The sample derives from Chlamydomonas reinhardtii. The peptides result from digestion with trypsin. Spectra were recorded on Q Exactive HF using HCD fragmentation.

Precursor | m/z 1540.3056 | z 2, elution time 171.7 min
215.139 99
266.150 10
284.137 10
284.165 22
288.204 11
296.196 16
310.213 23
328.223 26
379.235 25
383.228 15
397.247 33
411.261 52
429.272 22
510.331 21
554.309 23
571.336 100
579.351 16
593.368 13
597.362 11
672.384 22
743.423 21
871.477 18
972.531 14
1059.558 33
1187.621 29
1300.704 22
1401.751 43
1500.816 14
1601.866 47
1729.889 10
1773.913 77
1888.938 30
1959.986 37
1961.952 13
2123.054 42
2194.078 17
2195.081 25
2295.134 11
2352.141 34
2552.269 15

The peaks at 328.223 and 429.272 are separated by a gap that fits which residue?
Peak-to-peak difference 101.049; matches threonine (T), residue mass 101.048.

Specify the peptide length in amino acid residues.
It has 29 residues.

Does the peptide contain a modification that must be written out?
No, there is none to report.

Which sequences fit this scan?
TLLTVSLGTAYADGDTVTLQSTQATPWLR - 99%

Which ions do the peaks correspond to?
b2 = 215.139 | internal-PW = 284.137 | y2 = 288.204 | b3-H2O = 310.213 | b3 = 328.223 | b4-H2O = 411.261 | b4 = 429.272 | b5-H2O = 510.331 | y4-NH3 = 554.309 | y4 = 571.336 | b6-H2O = 597.362 | y5 = 672.384 | y6 = 743.423 | y7 = 871.477 | y8 = 972.531 | y9 = 1059.558 | y10 = 1187.621 | y11 = 1300.704 | y12 = 1401.751 | y13 = 1500.816 | y14 = 1601.866 | y16 = 1773.913 | y17 = 1888.938 | y18 = 1959.986 | y19 = 2123.054 | y20 = 2194.078 | y20 isotope = 2195.081 | y21 = 2295.134 | y22 = 2352.141 | y24 = 2552.269

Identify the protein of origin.
Uncharacterized protein (CHLRE_09g392867v5, A0A2K3DCH9), residues 3157 to 3185; the same sequence is also encoded elsewhere (other genes: 1).

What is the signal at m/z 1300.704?
The ion observed at m/z 1300.704 is y11. It represents the last 11 residues (LQSTQATPWLR), charge 1+.

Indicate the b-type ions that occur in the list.
b2, b3 and b4.

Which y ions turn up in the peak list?
y2, y4, y5, y6, y7, y8, y9, y10, y11, y12, y13, y14, y16, y17, y18, y19, y20, y21, y22 and y24.